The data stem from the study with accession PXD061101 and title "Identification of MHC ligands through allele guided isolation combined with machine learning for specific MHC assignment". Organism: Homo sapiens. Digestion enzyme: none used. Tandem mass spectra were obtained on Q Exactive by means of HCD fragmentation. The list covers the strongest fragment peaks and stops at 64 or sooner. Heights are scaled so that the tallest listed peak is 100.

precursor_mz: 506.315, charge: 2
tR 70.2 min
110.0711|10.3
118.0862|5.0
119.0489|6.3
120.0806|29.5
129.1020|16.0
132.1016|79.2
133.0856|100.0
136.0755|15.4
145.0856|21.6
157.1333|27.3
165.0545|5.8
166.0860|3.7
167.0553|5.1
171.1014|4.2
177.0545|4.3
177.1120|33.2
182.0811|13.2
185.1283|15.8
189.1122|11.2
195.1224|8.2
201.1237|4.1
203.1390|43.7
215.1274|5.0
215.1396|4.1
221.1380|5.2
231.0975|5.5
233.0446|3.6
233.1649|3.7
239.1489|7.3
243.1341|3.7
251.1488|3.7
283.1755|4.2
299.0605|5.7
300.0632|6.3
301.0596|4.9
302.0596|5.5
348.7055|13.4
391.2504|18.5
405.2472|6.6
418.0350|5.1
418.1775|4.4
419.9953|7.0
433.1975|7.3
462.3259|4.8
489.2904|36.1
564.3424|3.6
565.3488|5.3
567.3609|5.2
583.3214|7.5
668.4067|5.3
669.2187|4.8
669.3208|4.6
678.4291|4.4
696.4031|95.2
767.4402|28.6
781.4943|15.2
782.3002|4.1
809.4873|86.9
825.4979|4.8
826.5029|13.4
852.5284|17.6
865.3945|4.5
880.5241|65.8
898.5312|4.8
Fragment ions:
y1 132.10
y2 203.14
y8 898.53
b5 567.36
b6 696.40
b6^2+ 348.71
b7 809.49
b7^2+ 405.25
b8 880.52
y2-H2O 185.13
a6 668.41
a7 781.49
a8 852.53
int PRVTE 583.32
Likeliest peptide: LPRVTELAL
Confidence in the match: very high
Mods: none
Monoisotopic mass: 1010.6124 Da
Matched intensity: 45%
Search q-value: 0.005
Taxon: Homo sapiens
Precursor neutral mass: 1010.615 Da
Residues whose order the peaks leave open: P2-T5